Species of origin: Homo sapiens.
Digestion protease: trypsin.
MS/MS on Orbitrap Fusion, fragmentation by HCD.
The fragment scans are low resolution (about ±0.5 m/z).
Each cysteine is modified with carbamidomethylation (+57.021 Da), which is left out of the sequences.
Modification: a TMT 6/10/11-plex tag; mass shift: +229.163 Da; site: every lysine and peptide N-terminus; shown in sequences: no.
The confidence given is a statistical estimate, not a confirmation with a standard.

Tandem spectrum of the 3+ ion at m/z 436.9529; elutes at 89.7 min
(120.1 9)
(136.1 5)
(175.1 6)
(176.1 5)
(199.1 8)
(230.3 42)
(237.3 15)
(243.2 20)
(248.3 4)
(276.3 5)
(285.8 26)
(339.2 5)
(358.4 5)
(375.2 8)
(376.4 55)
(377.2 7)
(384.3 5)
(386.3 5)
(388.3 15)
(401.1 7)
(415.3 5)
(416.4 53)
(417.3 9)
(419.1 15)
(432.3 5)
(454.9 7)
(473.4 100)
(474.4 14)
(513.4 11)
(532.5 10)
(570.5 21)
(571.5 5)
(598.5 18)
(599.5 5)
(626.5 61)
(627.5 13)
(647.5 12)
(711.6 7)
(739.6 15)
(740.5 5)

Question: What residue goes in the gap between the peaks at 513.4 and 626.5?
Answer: The gap equals 113.1 and corresponds to leucine or isoleucine (L/I), which has a residue mass of 113.1.

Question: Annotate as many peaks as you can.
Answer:
376.4	y1
473.4	y2
237.3	y2(2+)
570.5	y3
285.8	y3(2+)
416.4	b1
513.4	b2
626.5	b3
739.6	b4
419.1	b5(2+)
358.4	y1-H2O
388.3	a1
598.5	a3
377.2	y1+i
417.3	b1+i
474.4	y2+i
571.5	y3+i
627.5	b3+i
740.5	b4+i

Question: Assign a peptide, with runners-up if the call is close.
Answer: WPLLPPK
Estimated confidence: 0.99

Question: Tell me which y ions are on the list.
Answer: y1, y2 and y3.